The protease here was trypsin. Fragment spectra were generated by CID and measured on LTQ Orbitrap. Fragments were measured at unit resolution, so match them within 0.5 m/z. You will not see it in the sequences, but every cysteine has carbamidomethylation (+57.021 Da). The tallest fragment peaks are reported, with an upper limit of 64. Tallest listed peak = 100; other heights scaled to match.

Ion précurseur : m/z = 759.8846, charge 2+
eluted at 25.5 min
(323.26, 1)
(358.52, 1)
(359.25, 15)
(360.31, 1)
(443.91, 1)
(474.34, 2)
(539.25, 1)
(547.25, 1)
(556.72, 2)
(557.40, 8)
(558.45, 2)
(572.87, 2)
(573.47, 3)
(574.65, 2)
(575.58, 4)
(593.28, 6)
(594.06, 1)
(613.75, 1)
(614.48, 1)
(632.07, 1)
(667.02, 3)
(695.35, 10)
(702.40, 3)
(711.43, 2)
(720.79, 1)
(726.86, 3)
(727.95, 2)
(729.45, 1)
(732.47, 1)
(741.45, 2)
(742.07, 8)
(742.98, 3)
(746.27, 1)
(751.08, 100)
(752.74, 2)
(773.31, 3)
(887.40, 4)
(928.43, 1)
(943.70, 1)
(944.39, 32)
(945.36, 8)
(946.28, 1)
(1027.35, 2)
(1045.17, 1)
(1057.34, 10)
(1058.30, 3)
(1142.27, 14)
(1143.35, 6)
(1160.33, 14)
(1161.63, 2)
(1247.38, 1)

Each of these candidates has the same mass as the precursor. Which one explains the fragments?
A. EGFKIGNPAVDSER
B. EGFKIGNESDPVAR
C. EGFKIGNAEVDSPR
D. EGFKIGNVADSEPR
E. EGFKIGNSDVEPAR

C, that is, EGFKIGNAEVDSPR. Matching b and y ions: 11 for A, 13 for B, 19 for C, 12 for D and 12 for E.

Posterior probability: 99%
What each peak is: y3+ at 359.25; y4+ at 474.34; y5+ at 573.47; y6+ at 702.40; y7+ at 773.31; y8+ at 887.40; y9+ at 944.39; y10+ at 1057.34; y11++ at 593.28; y12++ at 667.02; y13++ at 695.35; b11+ at 1160.33; b5-H2O+ at 557.40; precursor-H2O++ at 751.08; y3+ 13C at 360.31; b5-H2O+ 13C at 558.45; y9+ 13C at 945.36; y10+ 13C at 1058.30